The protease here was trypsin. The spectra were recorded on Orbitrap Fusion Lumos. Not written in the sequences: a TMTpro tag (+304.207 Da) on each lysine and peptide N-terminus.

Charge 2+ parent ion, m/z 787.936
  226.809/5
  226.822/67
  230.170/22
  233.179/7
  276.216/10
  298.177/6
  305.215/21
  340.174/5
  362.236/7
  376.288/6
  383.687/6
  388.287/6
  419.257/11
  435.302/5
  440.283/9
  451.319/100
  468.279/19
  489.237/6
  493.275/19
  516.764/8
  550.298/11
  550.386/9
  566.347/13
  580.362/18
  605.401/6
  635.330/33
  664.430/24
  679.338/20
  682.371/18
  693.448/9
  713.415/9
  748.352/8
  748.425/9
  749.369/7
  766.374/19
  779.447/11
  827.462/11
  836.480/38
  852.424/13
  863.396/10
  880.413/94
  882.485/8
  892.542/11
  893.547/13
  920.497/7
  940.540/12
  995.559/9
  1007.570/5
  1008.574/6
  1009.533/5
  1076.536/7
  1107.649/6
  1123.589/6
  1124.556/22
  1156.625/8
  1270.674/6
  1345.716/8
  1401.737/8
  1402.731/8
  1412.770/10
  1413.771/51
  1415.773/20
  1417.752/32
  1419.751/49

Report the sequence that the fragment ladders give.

The precursor at m/z 787.936, charge 2+, has a neutral mass of 1573.857 Da.

In the y series, reading runs from the C-terminus and begins at water plus a proton (19.018):
y1 451.319: +432.301 = K(+304.21)
y2 566.347: +115.028 = D
y3 713.415: +147.068 = F
y4 827.462: +114.047 = N
y5 940.540: +113.078 = L/I
y7 1156.625: +216.085 = a gap that could be C + L/I, or D + T, or E + S
Mass difference, last y ion to MH+: 418.24 = N with the terminal +304.21

b ions read from the N-terminal end; the starting point is a proton (1.007):
b1 419.257: +418.250 = N with the terminal +304.21
b3 635.330: +216.073 = a gap that could be D + T, or E + S
b4 748.425: +113.095 = L/I
b6 1009.533: +261.108 = a gap that could be F + N
b7 1124.556: +115.023 = D
Spacing between the final b ion and MH+ minus water: 432.30 = K(+304.21)

Result: N[216.073 Da]LNFDK, incomplete where a mass is shown. L is written for L/I.

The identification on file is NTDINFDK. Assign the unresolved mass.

Gap 216.073 -> TD (216.075)
The peptide's calculated mass is 1573.860 Da.

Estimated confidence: 99%
Fragment annotation:
* 451.32 = y1
* 635.33 = b3
* 1124.56 = b7
* 305.22 = tag ion
* 566.35 = y2
* 940.54 = y5
* 827.46 = y4
* 419.26 = b1
* 748.43 = b4
* 713.42 = y3
* 1156.63 = y7
* 1009.53 = b6
Further peaks fit a co-eluting peptide: YVDAQIEK [z=2] - y2 580.36, b3 682.37, y3 693.45, y5 892.54, y6 1007.57, b7 1123.59